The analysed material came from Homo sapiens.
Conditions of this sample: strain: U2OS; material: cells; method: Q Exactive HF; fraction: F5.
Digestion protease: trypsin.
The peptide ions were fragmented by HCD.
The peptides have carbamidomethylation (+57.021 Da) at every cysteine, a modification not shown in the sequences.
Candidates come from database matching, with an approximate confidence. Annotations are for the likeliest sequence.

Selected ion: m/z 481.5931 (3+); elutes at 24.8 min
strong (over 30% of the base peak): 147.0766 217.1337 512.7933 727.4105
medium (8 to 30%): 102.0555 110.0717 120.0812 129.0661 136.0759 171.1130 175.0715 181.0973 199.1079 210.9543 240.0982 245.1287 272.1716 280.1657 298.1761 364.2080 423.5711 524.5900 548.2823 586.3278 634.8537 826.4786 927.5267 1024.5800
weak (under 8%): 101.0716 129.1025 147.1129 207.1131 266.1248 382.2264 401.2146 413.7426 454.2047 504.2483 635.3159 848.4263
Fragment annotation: y9++ (512.79), y6 (727.41), int. PF-CO (217.13), a2 (147.08), int. PF (245.13), y9 (1024.58), b2 (175.07), y11+++ (423.57), imm(F) (120.08), int. PTV-H2O (280.17), int. PT-H2O (181.10), imm(E) (102.06), y10++ (586.33), y7 (826.48), int. PT (199.11), y8 (927.53), y6++ (364.21), y11++ (634.85), int. PT-CO (171.11), int. PTV (298.18), y1-H2O (129.10), y7++ (413.74), y1 (147.11)
Candidates:
1. SSPFPTVPTRPEK 99%
Elemental formula: C65H103N17O20 | Theoretical neutral mass: 1441.7565 Da | Backbone bonds with an ion: 7 of 12 | From protein: GATA zinc finger domain-containing protein 1 (GATAD1, Q8WUU5) | Residues: 234-246 | Taxon: Homo sapiens | Observed mass: 1441.757 Da